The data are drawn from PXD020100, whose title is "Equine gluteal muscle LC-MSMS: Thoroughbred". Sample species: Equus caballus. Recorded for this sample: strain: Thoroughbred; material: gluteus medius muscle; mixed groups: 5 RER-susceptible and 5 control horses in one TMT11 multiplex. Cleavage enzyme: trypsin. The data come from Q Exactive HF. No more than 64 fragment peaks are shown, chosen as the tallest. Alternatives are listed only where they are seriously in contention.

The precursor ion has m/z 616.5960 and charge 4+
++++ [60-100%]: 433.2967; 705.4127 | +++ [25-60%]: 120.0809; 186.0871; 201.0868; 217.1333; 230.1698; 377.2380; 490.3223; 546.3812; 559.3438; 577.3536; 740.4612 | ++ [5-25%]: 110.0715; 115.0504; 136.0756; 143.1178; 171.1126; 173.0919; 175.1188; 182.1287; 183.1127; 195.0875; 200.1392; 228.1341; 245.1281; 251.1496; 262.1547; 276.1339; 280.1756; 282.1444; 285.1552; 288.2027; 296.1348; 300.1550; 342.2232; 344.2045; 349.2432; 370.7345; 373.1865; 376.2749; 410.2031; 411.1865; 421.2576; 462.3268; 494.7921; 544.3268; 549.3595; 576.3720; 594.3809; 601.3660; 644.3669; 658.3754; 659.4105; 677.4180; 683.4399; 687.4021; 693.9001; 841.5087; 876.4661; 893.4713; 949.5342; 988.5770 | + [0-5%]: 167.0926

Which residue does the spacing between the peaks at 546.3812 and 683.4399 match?
A residue mass of 137.0589, that of histidine (H), matches the observed gap of 137.0587.

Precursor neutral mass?
Take the m/z, subtract 1.00728, multiply what remains by 4, and you get 2462.355 Da.

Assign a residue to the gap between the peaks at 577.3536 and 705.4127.
Observed difference: 128.0591. Matching residue: glutamine (Q). Residue mass: 128.0586.

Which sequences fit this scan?
[TMT6plex]-FLSQPFQVAEVFTGHLGK[TMT6plex], probability 99%

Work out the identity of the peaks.
110.0715 = imm(H), 120.0809 = imm(F), 143.1178 = VA-CO internal, 167.0926 = GH-CO internal, 171.1126 = VA internal, 173.0919 = AE-CO internal, 195.0875 = GH internal, 200.1392 = QV-CO internal, 201.0868 = AE internal, 217.1333 = PF-CO internal, 228.1341 = QV internal, 230.1698 = tag ion, 245.1281 = PF internal, 251.1496 = HL internal, 276.1339 = FQ internal, 282.1444 = VAE-H2O internal, 296.1348 = TGH internal, 300.1550 = VAE internal, 342.2232 = y4^2+, 349.2432 = a1, 370.7345 = y5^2+, 373.1865 = QPF internal, 376.2749 = y1, 377.2380 = b1, 421.2576 = y6^2+, 433.2967 = y2, 462.3268 = a2, 490.3223 = b2, 494.7921 = y7^2+, 544.3268 = y8^2+, 546.3812 = y3, 549.3595 = a3, 559.3438 = b3-H2O, 577.3536 = b3, 644.3669 = y10^2+, 677.4180 = a4, 683.4399 = y4, 687.4021 = b4-H2O, 693.9001 = y11^2+, 705.4127 = b4, 740.4612 = y5, 841.5087 = y6, 949.5342 = b6, 988.5770 = y7

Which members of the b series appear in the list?
b1, b2, b3, b4 and b6.

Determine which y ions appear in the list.
y1, y2, y3, y4, y5, y6, y7, y8, y10 and y11.

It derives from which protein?
H(+)-transporting two-sector ATPase (ATP5F1B, A0A9L0TKA3), residues 465 to 482 (shared; other genes: 1).